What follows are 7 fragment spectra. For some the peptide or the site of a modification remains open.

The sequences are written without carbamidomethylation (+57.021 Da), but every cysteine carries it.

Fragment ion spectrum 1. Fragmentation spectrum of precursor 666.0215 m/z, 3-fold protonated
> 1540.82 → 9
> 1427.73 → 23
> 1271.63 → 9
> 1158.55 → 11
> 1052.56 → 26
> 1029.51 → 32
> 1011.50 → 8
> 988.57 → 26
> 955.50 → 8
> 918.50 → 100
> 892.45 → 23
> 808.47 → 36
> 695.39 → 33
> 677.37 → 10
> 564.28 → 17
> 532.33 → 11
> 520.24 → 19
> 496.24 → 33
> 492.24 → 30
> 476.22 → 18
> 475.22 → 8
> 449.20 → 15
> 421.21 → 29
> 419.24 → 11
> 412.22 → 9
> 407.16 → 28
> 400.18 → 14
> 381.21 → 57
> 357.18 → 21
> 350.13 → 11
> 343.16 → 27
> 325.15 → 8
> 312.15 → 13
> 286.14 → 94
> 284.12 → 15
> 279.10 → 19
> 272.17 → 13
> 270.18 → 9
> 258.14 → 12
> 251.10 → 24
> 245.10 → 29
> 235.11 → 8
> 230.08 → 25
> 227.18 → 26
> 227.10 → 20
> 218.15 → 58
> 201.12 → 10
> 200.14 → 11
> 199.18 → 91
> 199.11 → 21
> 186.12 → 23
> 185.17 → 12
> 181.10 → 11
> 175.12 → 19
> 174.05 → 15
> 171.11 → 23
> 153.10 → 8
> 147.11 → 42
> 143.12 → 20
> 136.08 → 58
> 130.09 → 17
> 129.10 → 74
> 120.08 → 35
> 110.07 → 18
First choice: LLNDLGVLEHSQLAW(diox)QK (prob. 90%)
Molecular formula: C89H142N24O28; Error: +0.1 ppm; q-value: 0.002
Annotated peaks:
mz,ion
110.07,imm H
129.10,y(1)-H2O
130.09,y(1)-NH3
147.11,y(1)
199.18,a(2)
227.18,b(2)
258.14,y(2)-NH3
270.18,internal LGV
286.14,internal DLG
343.16,internal LND
400.18,internal NDLG
476.22,y(3)-NH3
564.28,y(4)
677.37,y(5)
892.45,y(7)
1011.50,y(8)-H2O
1029.51,y(8)
1158.55,y(9)
1271.63,y(10)
1427.73,y(12)
1540.82,y(13)

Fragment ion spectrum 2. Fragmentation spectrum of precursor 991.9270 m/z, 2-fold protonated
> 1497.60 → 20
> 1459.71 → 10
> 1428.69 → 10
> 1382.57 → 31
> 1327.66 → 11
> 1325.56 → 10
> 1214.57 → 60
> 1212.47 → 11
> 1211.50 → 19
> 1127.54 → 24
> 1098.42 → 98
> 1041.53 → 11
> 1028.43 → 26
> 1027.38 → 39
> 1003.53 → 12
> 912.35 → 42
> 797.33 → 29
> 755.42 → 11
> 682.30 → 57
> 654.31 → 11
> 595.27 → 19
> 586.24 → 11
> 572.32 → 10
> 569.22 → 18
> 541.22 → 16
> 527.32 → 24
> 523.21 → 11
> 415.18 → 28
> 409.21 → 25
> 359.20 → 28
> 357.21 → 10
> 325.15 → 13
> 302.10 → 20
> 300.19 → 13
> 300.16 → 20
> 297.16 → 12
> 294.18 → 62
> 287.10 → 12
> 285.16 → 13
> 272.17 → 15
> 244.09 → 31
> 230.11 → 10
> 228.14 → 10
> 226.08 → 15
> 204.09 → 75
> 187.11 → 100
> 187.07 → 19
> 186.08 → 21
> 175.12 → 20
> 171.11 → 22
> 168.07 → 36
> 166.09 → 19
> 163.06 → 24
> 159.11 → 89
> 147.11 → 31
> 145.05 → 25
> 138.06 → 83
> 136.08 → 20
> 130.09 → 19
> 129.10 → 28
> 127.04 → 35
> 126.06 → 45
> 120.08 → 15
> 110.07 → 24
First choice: SVLGEN(deam)GNLADDDSGEDFK (prob. 90%)
Molecular formula: C81H123N21O37; Error: +0.3 ppm
Annotated peaks:
mz,ion
120.08,imm F
129.10,y(1)-H2O
130.09,y(1)-NH3
147.11,y(1)
159.11,a(2)
171.11,internal LG
187.07,internal GE
187.11,b(2)
228.14,internal NL
285.16,internal GNL
287.10,internal N(deam)GN
294.18,y(2)
300.16,internal LGE
300.19,b(3)
302.10,internal GEN(deam)
357.21,b(4)
409.21,y(3)
415.18,internal LGEN(deam)
595.27,y(5)
682.30,y(6)
797.33,y(7)
912.35,y(8)
1027.38,y(9)
1098.42,y(10)
1211.50,y(11)
1325.56,y(12)
1382.57,y(13)
1497.60,y(14)

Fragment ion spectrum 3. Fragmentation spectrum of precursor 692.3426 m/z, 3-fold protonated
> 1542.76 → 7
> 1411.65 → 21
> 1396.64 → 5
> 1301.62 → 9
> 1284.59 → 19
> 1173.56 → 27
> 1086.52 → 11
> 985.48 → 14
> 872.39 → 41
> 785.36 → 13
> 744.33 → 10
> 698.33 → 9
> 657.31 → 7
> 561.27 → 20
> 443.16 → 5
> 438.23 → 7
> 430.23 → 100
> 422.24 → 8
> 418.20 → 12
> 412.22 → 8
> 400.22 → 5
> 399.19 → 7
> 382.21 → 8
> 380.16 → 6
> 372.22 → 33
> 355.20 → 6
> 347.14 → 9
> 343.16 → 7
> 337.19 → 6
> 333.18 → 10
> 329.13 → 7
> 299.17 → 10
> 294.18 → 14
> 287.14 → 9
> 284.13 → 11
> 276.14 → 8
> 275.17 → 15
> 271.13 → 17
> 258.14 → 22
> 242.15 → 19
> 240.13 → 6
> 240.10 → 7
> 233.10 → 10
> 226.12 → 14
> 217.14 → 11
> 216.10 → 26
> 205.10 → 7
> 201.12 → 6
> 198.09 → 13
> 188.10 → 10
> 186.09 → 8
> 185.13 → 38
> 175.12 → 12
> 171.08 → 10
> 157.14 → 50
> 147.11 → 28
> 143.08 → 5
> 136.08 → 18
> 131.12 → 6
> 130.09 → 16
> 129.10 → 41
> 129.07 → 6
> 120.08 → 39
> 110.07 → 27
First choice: LANTMLQQSTISSHMPGEK at M+2 (prob. 99%)
Molecular formula: C86H145N25O30S2; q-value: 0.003
Annotated peaks:
mz,ion
110.07,imm H
130.09,y(1)-NH3
147.11,y(1)
157.14,a(2)
185.13,b(2)
186.09,internal AN
188.10,internal NT-CO
198.09,internal NT-H2O
201.12,internal IS
205.10,internal TM-CO
216.10,internal NT
233.10,internal TM
242.15,internal LQ
258.14,y(2)-H2O
284.13,internal PGE
287.14,internal ANT
299.17,b(3)
329.13,internal NTM-H2O
333.18,y(3)
347.14,internal NTM
372.22,a(4)
382.21,b(4)-H2O
400.22,b(4)
412.22,y(4)-H2O
430.23,y(4)
561.27,y(5)
698.33,y(6)
785.36,y(7)
872.39,y(8)
985.48,y(9)
1086.52,y(10)
1173.56,y(11)
1284.59,y(12)-NH3
1301.62,y(12)
1411.65,y(13)-H2O
1542.76,y(14)

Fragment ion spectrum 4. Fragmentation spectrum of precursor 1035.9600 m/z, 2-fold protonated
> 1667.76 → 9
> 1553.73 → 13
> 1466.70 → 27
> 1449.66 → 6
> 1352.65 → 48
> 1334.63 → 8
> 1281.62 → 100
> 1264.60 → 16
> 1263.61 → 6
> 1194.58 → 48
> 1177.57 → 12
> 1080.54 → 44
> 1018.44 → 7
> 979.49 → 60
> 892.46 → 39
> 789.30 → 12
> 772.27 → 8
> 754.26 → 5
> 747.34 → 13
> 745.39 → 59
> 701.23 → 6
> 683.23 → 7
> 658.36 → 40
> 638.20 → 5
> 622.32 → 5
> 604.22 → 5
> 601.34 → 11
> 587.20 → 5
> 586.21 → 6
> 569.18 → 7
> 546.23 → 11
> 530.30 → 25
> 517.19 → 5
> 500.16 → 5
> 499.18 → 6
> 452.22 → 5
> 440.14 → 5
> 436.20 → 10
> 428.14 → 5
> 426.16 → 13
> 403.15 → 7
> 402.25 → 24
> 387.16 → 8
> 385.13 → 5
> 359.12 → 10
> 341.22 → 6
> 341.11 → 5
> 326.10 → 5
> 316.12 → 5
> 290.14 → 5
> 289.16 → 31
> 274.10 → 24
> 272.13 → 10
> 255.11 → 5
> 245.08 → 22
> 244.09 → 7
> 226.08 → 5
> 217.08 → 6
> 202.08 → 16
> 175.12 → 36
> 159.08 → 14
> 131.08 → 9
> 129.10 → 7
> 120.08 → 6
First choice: SADENSNASNTSFSGAQINR at M+1 (prob. 80%); TGDENSNASNTSFSGAQINR at M+1 (prob. 20%)
More than one peptide fits the precursor and some of the fragments.
Annotated peaks (first sequence):
mz,ion
120.08,imm F
131.08,a(2)
159.08,b(2)
175.12,y(1)
202.08,internal NS
217.08,internal DE-CO
226.08,internal EN-H2O
244.09,internal EN
245.08,internal DE
272.13,y(2)-NH3
274.10,b(3)
289.16,y(2)
341.11,internal DEN-H2O
359.12,internal DEN
385.13,b(4)-H2O
387.16,internal NSNA
402.25,y(3)
403.15,b(4)
499.18,b(5)-H2O
500.16,b(5)-NH3
517.19,b(5)
530.30,y(4)
586.21,b(6)-H2O
587.20,b(6)-NH3
601.34,y(5)
604.22,b(6)
658.36,y(6)
701.23,b(7)-NH3
745.39,y(7)
772.27,b(8)-NH3
789.30,b(8)
892.46,y(8)
979.49,y(9)
1080.54,y(10)
1177.57,y(11)-NH3
1194.58,y(11)
1263.61,y(12)-H2O
1264.60,y(12)-NH3
1281.62,y(12)
1352.65,y(13)
1449.66,y(14)-NH3
1466.70,y(14)
1553.73,y(15)
1667.76,y(16)

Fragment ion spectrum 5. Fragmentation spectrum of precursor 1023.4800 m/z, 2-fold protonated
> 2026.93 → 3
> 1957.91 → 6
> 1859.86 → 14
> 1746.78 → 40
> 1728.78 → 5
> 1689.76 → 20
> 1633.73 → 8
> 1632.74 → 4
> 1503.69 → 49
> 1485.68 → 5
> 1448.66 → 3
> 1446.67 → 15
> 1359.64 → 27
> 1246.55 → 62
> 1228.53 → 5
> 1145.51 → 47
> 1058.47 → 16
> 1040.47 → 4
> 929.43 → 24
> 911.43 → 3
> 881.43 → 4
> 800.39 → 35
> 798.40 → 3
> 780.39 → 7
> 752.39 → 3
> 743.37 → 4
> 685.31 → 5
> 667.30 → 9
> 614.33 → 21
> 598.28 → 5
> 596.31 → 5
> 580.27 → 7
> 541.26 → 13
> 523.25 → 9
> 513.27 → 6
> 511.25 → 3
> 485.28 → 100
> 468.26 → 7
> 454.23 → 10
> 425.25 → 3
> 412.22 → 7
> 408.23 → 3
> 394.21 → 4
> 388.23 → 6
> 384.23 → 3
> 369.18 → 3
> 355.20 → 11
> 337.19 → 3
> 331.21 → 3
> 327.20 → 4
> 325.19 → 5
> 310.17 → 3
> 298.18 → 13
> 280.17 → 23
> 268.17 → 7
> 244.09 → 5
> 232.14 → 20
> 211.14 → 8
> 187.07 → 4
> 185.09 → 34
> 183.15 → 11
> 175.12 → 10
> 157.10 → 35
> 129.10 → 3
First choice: SPLGGEGSLTSEEGEEPGVGR at M+2 (prob. 99%)
Molecular formula: C83H134N24O36; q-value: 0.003
Annotated peaks:
mz,ion
157.10,a(2)
175.12,y(1)
183.15,internal PL-CO
185.09,b(2)
187.07,internal GE
211.14,internal PL
232.14,y(2)
244.09,internal GGE
268.17,internal PLG
280.17,b(3)-H2O
298.18,b(3)
325.19,internal PLGG
327.20,a(4)
331.21,y(3)
337.19,b(4)-H2O
355.20,b(4)
384.23,a(5)
388.23,y(4)
394.21,b(5)-H2O
412.22,b(5)
454.23,internal PLGGE
468.26,y(5)-NH3
485.28,y(5)
511.25,internal PLGGEG
513.27,a(6)
523.25,b(6)-H2O
541.26,b(6)
580.27,b(7)-H2O
596.31,y(6)-H2O
598.28,b(7)
614.33,y(6)
667.30,b(8)-H2O
685.31,b(8)
743.37,y(7)
780.39,b(9)-H2O
798.40,b(9)
800.39,y(8)
881.43,b(10)-H2O
911.43,y(9)-H2O
929.43,y(9)
1040.47,y(10)-H2O
1058.47,y(10)
1145.51,y(11)
1228.53,y(12)-H2O
1246.55,y(12)
1359.64,y(13)
1446.67,y(14)
1485.68,y(15)-H2O
1503.69,y(15)
1632.74,y(16)
1689.76,y(17)
1728.78,y(18)-H2O
1746.78,y(18)
1859.86,y(19)

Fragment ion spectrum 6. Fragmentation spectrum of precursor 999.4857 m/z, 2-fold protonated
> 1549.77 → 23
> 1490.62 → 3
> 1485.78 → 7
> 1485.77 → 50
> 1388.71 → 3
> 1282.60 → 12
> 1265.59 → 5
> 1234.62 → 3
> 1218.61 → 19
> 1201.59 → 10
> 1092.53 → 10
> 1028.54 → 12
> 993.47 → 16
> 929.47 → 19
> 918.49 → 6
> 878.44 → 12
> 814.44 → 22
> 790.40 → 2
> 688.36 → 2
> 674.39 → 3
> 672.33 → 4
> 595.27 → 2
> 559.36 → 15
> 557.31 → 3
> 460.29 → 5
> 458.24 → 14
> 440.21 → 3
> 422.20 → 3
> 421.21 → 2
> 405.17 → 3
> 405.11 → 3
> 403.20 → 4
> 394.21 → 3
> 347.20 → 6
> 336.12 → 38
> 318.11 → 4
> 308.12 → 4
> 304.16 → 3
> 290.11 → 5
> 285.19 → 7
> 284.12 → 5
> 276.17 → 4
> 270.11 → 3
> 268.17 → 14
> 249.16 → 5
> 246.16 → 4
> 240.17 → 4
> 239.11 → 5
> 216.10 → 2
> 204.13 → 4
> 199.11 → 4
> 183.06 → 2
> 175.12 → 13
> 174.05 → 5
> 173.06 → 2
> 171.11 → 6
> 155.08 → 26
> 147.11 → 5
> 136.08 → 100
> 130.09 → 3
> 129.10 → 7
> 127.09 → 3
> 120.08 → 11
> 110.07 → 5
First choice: GDYIPGIW(kyn)VDGM(ox)DVLATR (prob. 90%)
Molecular formula: C88H136N22O29S; Error: +0.2 ppm; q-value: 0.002
Annotated peaks:
mz,ion
127.09,internal PG-CO
136.08,imm Y
155.08,internal PG
171.11,internal GI
173.06,b(2)
175.12,y(1)
268.17,internal IPG
276.17,y(2)
304.16,internal IW(kyn)
308.12,a(3)
318.11,b(3)-H2O
336.12,b(3)
347.20,y(3)
405.17,internal W(kyn)VD
458.24,internal PGIW(kyn)
460.29,y(4)
559.36,y(5)
672.33,internal PGIW(kyn)VD
674.39,y(6)
814.44,y(8)-CH4SO
878.44,y(8)
929.47,y(9)-CH4SO
993.47,y(9)
1028.54,y(10)-CH4SO
1092.53,y(10)
1218.61,y(11)-CH4SO
1265.59,y(11)-NH3
1282.60,y(11)
1388.71,y(13)-CH4SO
1485.77,y(14)-CH4SO
1549.77,y(14)

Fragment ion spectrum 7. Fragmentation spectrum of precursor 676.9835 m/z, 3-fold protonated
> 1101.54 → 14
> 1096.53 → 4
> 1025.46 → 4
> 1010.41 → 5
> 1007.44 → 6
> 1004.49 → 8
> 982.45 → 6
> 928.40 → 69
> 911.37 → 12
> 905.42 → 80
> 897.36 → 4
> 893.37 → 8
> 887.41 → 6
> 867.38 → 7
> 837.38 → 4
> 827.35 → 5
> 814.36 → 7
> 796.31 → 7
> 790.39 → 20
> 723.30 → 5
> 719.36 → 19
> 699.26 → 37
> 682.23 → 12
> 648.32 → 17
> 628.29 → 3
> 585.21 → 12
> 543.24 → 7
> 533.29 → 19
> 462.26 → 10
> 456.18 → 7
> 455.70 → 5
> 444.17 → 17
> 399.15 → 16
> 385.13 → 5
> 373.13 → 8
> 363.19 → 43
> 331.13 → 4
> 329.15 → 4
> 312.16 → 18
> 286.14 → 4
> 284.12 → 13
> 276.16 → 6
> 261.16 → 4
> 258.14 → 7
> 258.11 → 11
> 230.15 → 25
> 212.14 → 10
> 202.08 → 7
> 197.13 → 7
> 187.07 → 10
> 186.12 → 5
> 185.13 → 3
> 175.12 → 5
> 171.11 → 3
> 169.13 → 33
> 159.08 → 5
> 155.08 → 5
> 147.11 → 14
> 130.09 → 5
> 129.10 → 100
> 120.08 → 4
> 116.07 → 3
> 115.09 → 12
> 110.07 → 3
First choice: TKPGEN(deam)GENPVDAADAVSEK (prob. 95%)
Molecular formula: C83H133N23O36; Error: +0.2 ppm; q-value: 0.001
Annotated peaks:
mz,ion
129.10,y(1)-H2O
130.09,y(1)-NH3
147.11,y(1)
155.08,internal PG
159.08,internal GE-CO
169.13,internal PV-CO
171.11,internal AV
187.07,internal GE
197.13,internal PV
212.14,b(2)-H2O
230.15,b(2)
258.11,internal DAA
258.14,y(2)-H2O
276.16,y(2)
284.12,internal PGE
286.14,internal VDA
312.16,internal PVD
329.15,internal AADA
363.19,y(3)
373.13,internal DAAD
399.15,internal PGEN(deam)
455.70,b(9)-H2O++
462.26,y(4)
533.29,y(5)
585.21,internal PGEN(deam)GE
628.29,b(6)
648.32,y(6)
719.36,y(7)
790.39,y(8)
814.36,b(8)
887.41,y(9)-H2O
905.42,y(9)
911.37,b(9)-NH3
928.40,b(9)
1004.49,y(10)
1007.44,b(10)-H2O
1025.46,b(10)
1101.54,y(11)

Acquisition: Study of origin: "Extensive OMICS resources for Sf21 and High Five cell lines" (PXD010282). Species in the dataset: Spodoptera frugiperda and Trichoplusia ni. Digestion protease: trypsin. Fragment peaks have been charge-reduced to 1+ wherever their charge could be determined.